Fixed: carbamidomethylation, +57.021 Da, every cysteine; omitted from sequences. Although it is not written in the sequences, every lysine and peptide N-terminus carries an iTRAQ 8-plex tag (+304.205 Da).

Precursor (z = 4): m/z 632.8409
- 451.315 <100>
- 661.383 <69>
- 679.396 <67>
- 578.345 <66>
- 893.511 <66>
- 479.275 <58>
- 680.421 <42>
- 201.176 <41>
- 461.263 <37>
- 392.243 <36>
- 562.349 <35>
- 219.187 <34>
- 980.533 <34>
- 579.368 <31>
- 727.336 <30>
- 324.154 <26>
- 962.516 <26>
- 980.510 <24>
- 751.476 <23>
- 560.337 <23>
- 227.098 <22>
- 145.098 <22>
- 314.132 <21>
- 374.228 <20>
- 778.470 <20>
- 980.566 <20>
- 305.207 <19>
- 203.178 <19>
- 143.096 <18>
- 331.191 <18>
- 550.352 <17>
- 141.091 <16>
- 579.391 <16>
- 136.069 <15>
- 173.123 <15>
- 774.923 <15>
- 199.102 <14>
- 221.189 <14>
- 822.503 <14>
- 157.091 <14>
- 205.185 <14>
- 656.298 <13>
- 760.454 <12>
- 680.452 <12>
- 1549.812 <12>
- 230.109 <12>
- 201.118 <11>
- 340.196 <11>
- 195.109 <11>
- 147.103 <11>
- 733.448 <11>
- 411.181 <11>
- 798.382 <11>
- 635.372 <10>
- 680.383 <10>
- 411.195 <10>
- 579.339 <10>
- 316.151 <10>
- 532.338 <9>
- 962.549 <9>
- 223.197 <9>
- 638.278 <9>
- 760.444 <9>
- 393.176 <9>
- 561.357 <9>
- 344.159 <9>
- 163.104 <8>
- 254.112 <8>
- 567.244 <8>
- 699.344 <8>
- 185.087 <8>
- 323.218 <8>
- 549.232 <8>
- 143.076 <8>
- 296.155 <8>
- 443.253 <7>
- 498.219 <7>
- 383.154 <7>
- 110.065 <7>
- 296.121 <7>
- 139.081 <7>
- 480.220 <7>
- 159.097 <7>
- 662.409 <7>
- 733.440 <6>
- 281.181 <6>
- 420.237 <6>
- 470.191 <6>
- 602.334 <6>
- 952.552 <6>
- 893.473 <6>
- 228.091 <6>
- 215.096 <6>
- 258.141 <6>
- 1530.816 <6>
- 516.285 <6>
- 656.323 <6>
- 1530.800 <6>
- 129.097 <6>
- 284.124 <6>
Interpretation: SSVTVDSPPESSSAAAATQK
Estimated confidence: confident
Formula: C92[13C]14H178N28[15N]2O40 | Calculated mass: 2527.3227 Da | Matched intensity: 47% | Bonds covered: 12 of 19 | Order taken from the database: P8-A15
Explained peaks: int PES-H2O = 296.121; int PES = 314.132; int TVD = 316.151; int PPE = 324.154; b1 = 392.243; y1 = 451.315; b2-H2O = 461.263; b2 = 479.275; int PPESS = 498.219; a3 = 550.352; b3-H2O = 560.337; y2-NH3 = 562.349; b3 = 578.345; y2 = 579.368; b4-H2O = 661.383; y3-H2O = 662.409; b4 = 679.396; y3 = 680.421; y4-H2O = 733.448; y4 = 751.476; b5-H2O = 760.454; y13²⁺ = 774.923; b5 = 778.470; y5 = 822.503; b6 = 893.473; b7-H2O = 962.516; b7 = 980.510; y13-H2O = 1530.800

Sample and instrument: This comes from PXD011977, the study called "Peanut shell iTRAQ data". Organism(s): Arachis hypogaea. Experimental condition: run type: fraction series; material: shell; extract: high-pH reversed-phase peptide fraction; itraq channels: mixed treatment conditions. Proteins were subjected to digestion with trypsin. The peptides were measured on TripleTOF 5600.